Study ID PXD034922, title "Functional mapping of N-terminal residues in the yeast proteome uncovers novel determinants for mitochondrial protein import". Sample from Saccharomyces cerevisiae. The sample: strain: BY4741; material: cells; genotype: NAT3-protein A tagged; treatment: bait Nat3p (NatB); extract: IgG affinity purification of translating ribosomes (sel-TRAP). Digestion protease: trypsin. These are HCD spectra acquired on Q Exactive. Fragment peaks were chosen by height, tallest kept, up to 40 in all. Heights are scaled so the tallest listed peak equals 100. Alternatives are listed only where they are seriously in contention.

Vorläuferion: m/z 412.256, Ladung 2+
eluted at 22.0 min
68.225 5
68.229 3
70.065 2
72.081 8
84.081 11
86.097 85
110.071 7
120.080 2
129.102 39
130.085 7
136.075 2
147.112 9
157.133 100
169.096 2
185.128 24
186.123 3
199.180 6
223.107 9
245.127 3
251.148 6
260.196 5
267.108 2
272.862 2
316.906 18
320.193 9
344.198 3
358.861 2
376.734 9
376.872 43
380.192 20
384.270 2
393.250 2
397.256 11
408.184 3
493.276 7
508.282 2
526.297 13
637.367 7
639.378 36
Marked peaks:
y(1) +K	147.11
y(2) +L	260.20
y(3) +H	397.26
y(4) +E	526.30
y(5) +L	639.38
y(5)++	320.19
y(6)++ +L	376.73
b(2) +AL	185.13
y(1)-H2O	129.10
y(1)-NH3	130.09
y(4)-H2O	508.28
a(2)	157.13
HL internal	251.15
EH internal	267.11
LEH internal	380.19
LLEH internal	493.28
imm K-NH3	84.08
imm L/I	86.10
imm H	110.07
Interpretation: ALLEHLK - 99%
Chemical formula: C38H66N10O10
Theoretical neutral mass: 822.4963 Da
Share of listed intensity explained: 76%
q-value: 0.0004
Taxon: Saccharomyces cerevisiae
Measured neutral mass: 822.497 Da
Order not fixed by the main ion series: none